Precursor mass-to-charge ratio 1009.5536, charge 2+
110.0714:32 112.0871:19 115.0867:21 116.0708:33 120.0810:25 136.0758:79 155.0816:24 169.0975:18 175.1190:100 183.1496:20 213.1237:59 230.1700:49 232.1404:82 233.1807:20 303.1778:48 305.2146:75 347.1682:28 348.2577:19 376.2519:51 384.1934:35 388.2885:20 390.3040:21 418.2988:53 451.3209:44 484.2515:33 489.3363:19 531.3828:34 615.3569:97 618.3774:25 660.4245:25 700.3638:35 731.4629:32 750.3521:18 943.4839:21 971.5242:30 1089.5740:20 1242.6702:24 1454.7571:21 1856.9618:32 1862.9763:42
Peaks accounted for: imm(R-NH3) 112.0871, y1 175.1190, whole tag 305.2146, a1 348.2577, b1 376.2519, b2 489.3363, y5 615.3569, b3 618.3774, b4 731.4629, y8 971.5242
First choice: [TMTpro]-ALELMGQLQDQQALR, probability 0.99
Elemental formula: C80[13C]7H149N23[15N]2O27S
Theoretical neutral mass: 2017.0951 Da
Mass error: -1.2 ppm
Matched intensity: 31%
Backbone bonds with an ion: 7 of 14
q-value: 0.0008
Protein's organism: Homo sapiens
Order taken from the database: M5-Q7, L8-D10, Q11-L14

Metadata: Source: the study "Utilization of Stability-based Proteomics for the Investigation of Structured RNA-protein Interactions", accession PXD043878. Species of origin: Homo sapiens. The sample: strain: LNCaP; material: nuclear lysate. Digestion of the proteins employed trypsin. Instrument and fragmentation method: Orbitrap Exploris 480, HCD.